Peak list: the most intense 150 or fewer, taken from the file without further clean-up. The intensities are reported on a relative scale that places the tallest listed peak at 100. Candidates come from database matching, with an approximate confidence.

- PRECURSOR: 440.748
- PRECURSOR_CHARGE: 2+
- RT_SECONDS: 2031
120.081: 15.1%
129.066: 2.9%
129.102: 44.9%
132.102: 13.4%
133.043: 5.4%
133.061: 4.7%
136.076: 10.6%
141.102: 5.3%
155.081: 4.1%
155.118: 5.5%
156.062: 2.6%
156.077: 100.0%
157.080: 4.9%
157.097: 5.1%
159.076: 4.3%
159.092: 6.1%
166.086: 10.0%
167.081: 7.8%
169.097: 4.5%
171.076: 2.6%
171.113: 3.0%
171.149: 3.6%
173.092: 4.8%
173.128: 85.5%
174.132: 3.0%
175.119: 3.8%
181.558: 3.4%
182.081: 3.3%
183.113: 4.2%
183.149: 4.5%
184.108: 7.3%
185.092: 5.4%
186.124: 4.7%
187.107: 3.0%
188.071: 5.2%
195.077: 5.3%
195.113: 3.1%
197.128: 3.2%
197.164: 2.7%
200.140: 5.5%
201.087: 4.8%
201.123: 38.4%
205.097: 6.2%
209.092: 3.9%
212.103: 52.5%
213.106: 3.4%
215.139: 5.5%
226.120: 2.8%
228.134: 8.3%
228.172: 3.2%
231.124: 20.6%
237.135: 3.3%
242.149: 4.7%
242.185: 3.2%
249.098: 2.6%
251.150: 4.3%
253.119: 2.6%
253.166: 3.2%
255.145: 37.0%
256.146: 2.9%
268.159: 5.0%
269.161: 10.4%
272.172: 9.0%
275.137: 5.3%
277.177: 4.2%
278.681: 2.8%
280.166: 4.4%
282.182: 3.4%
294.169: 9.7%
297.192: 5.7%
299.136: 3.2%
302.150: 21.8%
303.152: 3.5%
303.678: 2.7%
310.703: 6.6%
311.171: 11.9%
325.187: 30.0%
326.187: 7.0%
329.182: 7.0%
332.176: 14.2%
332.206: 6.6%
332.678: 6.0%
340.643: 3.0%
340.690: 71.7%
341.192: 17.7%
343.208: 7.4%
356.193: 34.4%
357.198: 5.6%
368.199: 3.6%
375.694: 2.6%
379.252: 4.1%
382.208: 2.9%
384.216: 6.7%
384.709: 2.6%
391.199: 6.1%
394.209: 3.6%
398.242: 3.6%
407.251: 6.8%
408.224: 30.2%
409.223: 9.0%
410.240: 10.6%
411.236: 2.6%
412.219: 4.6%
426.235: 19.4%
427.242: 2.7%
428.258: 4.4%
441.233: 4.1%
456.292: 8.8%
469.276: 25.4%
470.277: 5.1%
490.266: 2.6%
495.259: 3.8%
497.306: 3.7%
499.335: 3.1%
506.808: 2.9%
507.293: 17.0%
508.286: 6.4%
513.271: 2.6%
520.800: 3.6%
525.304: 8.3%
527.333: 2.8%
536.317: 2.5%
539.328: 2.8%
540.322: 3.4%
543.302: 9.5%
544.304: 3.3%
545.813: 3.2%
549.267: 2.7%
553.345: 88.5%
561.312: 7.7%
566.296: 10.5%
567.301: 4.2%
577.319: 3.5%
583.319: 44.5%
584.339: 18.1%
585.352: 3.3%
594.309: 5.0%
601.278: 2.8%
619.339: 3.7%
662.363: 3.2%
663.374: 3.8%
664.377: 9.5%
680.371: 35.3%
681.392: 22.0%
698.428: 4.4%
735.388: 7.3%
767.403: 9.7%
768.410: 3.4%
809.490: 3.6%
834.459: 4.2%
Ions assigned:
156.077  y1 +H
255.145  y2 +V
356.193  y3 +T
469.276  y4 +I
583.319  y5 +N
680.371  y6 +P
340.690  y6^2
767.403  y7 +S
201.123  b2 +IS
412.219  b4 +PN
525.304  b5 +I
237.135  y2-H2O
566.296  y5-NH3
662.363  y6-H2O
332.176  y6-NH3^2
375.694  y7-NH3^2
183.113  b2-H2O
280.166  b3-H2O
394.209  b4-H2O
507.293  b5-H2O
173.128  a2
497.306  a5
157.097  int SP-CO
167.081  int SP-H2O
184.108  int PN-CO
185.092  int SP
197.128  int IT-H2O
200.140  int NI-CO
212.103  int PN
215.139  int IT
228.134  int NI
299.136  int SPN
311.171  int NIT-H2O
325.187  int PNI
329.182  int NIT
426.235  int PNIT
157.080  y1 iso1
174.132  a2 iso1
213.106  int PN iso1
256.146  y2 iso1
332.678  y6-NH3^2 iso1
341.192  y6^2 iso1
357.198  y3 iso1
427.242  int PNIT iso1
470.277  y4 iso1
567.301  y5-NH3 iso1
768.410  y7 iso1
Sequence: ISPNITVH, 0.99
Formula: C39H65N11O12
Monoisotopic mass: 879.4814 Da
Share of listed intensity explained: 52%
Bonds covered: 7 of 7
Order not fixed by the main ion series: none

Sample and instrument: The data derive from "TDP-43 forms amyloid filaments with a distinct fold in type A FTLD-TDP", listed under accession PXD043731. Sample origin: Homo sapiens. For digestion, chymotrypsin was used. Peptides were fragmented with HCD and the spectra were recorded on Orbitrap Eclipse.